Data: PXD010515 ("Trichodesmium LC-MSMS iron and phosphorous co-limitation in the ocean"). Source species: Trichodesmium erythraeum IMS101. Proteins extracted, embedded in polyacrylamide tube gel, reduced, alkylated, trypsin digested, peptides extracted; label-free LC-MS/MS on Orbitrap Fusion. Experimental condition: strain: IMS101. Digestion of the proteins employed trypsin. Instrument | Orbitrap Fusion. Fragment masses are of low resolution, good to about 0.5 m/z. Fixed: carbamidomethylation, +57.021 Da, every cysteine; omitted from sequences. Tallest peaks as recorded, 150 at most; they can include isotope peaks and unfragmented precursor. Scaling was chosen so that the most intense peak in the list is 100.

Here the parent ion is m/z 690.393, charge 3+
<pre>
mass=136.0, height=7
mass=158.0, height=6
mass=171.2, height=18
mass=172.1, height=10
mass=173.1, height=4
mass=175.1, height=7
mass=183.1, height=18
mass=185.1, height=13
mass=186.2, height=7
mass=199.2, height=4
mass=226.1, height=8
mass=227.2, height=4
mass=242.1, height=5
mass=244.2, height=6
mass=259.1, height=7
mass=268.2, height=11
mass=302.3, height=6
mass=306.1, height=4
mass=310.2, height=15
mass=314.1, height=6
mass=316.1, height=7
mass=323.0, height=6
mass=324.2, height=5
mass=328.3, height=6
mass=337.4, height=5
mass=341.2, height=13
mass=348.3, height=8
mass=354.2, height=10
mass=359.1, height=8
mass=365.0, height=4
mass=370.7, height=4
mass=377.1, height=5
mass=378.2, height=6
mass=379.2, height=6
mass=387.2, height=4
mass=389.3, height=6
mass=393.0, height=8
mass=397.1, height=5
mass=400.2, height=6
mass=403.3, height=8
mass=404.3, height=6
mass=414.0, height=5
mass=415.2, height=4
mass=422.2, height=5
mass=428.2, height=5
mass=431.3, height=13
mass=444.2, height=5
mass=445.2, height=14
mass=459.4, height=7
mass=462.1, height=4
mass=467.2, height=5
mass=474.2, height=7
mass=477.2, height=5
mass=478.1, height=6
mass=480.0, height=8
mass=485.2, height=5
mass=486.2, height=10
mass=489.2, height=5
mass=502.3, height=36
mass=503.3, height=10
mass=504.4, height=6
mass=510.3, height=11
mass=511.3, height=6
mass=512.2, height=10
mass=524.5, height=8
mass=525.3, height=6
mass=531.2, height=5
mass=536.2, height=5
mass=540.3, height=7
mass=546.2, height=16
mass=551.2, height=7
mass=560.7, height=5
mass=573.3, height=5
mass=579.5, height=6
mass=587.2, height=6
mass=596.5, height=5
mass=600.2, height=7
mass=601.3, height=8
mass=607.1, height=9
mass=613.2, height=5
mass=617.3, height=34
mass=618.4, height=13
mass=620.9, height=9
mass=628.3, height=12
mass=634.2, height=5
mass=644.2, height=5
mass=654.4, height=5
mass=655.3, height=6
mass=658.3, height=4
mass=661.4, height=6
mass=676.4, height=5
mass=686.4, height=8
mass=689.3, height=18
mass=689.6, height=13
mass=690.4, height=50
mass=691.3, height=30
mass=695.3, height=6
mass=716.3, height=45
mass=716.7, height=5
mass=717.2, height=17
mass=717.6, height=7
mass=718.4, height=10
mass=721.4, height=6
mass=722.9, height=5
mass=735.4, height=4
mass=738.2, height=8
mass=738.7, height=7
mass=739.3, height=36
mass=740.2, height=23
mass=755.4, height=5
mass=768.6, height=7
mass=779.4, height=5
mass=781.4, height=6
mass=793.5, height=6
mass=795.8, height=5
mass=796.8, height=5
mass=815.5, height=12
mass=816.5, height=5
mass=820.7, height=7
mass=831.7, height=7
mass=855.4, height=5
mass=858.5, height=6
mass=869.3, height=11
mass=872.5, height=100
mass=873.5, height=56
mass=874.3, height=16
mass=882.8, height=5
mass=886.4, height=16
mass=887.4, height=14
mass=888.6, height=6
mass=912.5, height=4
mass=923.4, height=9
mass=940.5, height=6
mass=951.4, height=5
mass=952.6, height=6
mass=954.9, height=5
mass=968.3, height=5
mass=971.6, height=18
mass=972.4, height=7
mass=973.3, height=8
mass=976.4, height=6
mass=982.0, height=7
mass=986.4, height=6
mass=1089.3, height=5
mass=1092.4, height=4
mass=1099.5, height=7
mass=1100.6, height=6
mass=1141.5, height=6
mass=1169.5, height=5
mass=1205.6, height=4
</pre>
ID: VLPIGIENDFVGVVDLLTR
How sure: almost certain
Bond coverage: 11 of 18
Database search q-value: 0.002
Organism: Trichodesmium erythraeum
Precursor neutral mass: 2068.157 Da
Cleavage: one end was not made by the enzyme
Order taken from the database: V1-P3, I4-I6, E7-D9, L17-T18
Peak labels: 175.1 (y1); 185.1 (a2); 310.2 (b3); 389.3 (y3); 486.2 (y9(2+)); 502.3 (y4); 503.3 (y4+i); 617.3 (y5); 618.4 (y5+i); 628.3 (b12(2+)); 716.3 (y6); 739.3 (y13(2+)); 815.5 (y7); 816.5 (y7+i); 872.5 (y8); 873.5 (y8+i); 951.4 (b9); 971.6 (y9); 972.4 (y9+i)